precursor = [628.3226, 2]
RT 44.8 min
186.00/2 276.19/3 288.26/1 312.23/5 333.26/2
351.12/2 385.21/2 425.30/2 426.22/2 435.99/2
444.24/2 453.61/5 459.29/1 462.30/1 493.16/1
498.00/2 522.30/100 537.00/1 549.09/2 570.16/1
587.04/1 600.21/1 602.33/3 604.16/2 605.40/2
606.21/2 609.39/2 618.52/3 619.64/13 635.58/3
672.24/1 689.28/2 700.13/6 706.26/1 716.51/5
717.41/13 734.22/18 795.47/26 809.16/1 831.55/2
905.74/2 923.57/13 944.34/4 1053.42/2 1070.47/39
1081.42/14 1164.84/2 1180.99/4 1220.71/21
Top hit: GQFQC[Carbamidomethyl]IPLHR (confidence 0.99)
Modifications: carbamidomethylation on C5 | Elemental formula: C55H86N18O14S | Precursor mass error: +1.2 ppm | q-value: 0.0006 | Residues the ladder does not order: G1-Q2, P7-L8
Interpreted peaks: 312.23 is y2, 522.30 is y4, 635.58 is y5, 795.47 is y6, 923.57 is y7, 1070.47 is y8, 734.22 is b6, 944.34 is b8, 1081.42 is b9, 618.52 is y5-NH3, 604.16 is b5-NH3, 717.41 is b6-NH3, 619.64 is precursor-H2O²⁺

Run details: The specimen is from Nephila pilipes. Proteins were cut into peptides with trypsin. The experiment used LTQ Orbitrap as its mass spectrometer. MS2 resolution: low (0.5 m/z tolerance).